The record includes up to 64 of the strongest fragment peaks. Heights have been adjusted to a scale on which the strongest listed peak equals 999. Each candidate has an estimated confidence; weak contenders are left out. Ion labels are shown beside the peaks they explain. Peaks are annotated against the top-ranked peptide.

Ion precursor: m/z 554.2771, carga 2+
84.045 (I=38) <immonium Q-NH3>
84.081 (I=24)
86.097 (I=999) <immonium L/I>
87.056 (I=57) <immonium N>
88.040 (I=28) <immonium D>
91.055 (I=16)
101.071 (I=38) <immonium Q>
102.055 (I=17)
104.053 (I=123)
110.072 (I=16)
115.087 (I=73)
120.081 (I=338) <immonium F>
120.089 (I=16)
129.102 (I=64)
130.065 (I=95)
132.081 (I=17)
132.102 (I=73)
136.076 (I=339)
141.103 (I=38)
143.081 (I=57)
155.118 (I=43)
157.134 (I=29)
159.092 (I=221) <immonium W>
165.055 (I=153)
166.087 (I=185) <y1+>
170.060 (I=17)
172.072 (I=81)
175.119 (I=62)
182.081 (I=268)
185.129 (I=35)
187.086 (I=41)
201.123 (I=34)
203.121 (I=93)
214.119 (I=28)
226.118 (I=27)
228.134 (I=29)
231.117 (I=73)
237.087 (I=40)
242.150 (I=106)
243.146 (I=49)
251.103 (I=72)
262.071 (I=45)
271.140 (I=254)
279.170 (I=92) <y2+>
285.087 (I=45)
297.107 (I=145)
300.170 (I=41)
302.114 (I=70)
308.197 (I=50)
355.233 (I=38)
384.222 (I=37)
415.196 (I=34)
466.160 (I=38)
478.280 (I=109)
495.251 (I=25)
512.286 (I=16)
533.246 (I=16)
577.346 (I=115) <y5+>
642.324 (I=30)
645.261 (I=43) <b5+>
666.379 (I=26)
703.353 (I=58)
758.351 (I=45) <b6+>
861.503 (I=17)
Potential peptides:
  WQDTNLALF 0.65
  WDQTNLALF 0.05
Measured neutral mass: 1106.540 Da

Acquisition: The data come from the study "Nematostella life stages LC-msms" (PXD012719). Source species: Nematostella vectensis. Digest: trypsin. What were the spectra measured on? Q Exactive. Fragment m/z values are singly charged equivalents where a charge could be assigned, and as recorded otherwise.